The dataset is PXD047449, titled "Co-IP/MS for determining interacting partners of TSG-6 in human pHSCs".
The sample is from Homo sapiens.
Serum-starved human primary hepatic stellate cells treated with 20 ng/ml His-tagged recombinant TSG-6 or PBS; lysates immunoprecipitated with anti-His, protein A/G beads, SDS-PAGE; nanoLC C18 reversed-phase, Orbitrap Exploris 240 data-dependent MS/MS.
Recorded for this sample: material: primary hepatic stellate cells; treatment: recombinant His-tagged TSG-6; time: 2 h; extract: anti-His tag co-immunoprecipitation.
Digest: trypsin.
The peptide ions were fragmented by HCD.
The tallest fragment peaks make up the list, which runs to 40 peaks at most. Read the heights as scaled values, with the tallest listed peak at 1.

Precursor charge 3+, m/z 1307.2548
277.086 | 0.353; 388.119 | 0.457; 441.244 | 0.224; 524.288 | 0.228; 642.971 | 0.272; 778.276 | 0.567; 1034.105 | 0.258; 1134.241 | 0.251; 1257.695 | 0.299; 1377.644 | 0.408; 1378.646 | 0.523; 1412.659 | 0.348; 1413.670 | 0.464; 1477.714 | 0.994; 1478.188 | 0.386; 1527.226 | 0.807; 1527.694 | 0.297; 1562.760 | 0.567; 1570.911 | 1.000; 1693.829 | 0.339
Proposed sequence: EM[Oxidation]EENFAVEAAN[Deamidated]YQDTIGRLQDEIQNMKEEMAR (unlikely); else EM[Oxidation]EENFAVEAANYQDTIGRLQDEIQN[Deamidated]MKEEMAR (unlikely)
Too few site-determining ions to place the modification firmly.
Neutral mass: 3918.743 Da
Matched peaks, assuming the first:
277.086 | 0.353 "b2"; 388.119 | 0.457 "b3-H2O"; 441.244 | 0.224 "n/a"; 524.288 | 0.228 "n/a"; 642.971 | 0.272 "n/a"; 778.276 | 0.567 "b6-H2O"; 1034.105 | 0.258 "n/a"; 1134.241 | 0.251 "n/a"; 1257.695 | 0.299 "n/a"; 1377.644 | 0.408 "y23++"; 1378.646 | 0.523 "y11"; 1412.659 | 0.348 "n/a"; 1413.670 | 0.464 "n/a"; 1477.714 | 0.994 "y25++"; 1478.188 | 0.386 "n/a"; 1527.226 | 0.807 "y26++"; 1527.694 | 0.297 "n/a"; 1562.760 | 0.567 "y27++"; 1570.911 | 1.000 "n/a"; 1693.829 | 0.339 "n/a"